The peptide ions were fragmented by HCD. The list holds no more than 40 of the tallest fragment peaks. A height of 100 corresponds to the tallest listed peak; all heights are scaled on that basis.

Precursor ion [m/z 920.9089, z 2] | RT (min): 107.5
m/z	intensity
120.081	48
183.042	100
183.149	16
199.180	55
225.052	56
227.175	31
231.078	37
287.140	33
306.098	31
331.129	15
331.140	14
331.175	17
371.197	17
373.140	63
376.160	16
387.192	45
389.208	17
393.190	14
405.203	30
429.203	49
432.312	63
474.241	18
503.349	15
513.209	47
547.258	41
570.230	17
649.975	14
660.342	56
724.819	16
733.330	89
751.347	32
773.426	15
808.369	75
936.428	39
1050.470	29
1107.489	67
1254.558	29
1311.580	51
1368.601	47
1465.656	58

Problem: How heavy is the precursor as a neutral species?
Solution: It comes to 1839.803 Da, via (m/z − 1.00728) × 2.

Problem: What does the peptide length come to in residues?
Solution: Its length is 20 residues.

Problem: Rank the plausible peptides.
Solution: FGGNPGGFGNQGGFGNSRGG
Match probability: 99%
Lower-ranked matches: n/a

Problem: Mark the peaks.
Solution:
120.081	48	imm. F
183.042	100	none
183.149	16	none
199.180	55	none
225.052	56	none
227.175	31	none
231.078	37	none
287.140	33	none
306.098	31	none
331.129	15	none
331.140	14	none
331.175	17	none
371.197	17	none
373.140	63	none
376.160	16	b4
387.192	45	none
389.208	17	none
393.190	14	none
405.203	30	none
429.203	49	none
432.312	63	none
474.241	18	none
503.349	15	none
513.209	47	b6-17
547.258	41	y6
570.230	17	b7-17
649.975	14	none
660.342	56	none
724.819	16	y16-17^2
733.330	89	y16^2
751.347	32	y8
773.426	15	none
808.369	75	y9
936.428	39	y10
1050.470	29	y11
1107.489	67	y12
1254.558	29	y13
1311.580	51	y14
1368.601	47	y15
1465.656	58	y16